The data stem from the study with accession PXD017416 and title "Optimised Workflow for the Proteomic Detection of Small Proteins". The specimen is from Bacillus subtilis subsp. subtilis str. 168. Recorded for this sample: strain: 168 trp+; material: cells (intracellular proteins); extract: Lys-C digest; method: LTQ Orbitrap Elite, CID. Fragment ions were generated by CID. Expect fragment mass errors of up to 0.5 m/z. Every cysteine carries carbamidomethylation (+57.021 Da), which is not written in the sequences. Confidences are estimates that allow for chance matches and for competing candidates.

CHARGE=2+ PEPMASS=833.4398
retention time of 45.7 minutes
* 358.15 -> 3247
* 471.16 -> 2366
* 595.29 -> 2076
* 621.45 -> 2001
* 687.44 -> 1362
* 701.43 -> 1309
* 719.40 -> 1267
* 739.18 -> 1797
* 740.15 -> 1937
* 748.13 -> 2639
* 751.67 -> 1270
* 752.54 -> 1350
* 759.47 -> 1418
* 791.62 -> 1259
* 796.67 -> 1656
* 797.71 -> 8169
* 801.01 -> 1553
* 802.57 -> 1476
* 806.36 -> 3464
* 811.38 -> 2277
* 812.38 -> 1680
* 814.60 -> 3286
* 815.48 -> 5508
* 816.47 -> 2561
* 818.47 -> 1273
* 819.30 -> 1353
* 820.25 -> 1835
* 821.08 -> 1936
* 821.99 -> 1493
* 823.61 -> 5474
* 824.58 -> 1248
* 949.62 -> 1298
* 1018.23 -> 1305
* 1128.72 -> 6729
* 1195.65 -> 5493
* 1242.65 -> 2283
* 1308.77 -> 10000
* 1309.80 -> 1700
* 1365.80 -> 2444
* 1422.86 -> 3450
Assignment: YFINPTGRFVIGGPQ - 0.99
Theoretical neutral mass: 1664.8675 Da
Backbone bonds with an ion: 7 of 14
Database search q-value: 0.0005
Observed mass: 1664.865 Da
What each peak is:
ion	m/z
b11	1308.77
y11	1128.72
b10	1195.65
b13	1422.86
y4	358.15
b12	1365.80
y5	471.16
y12	1242.65
b11 M+1	1309.80
b8	949.62
b6-NH3	719.40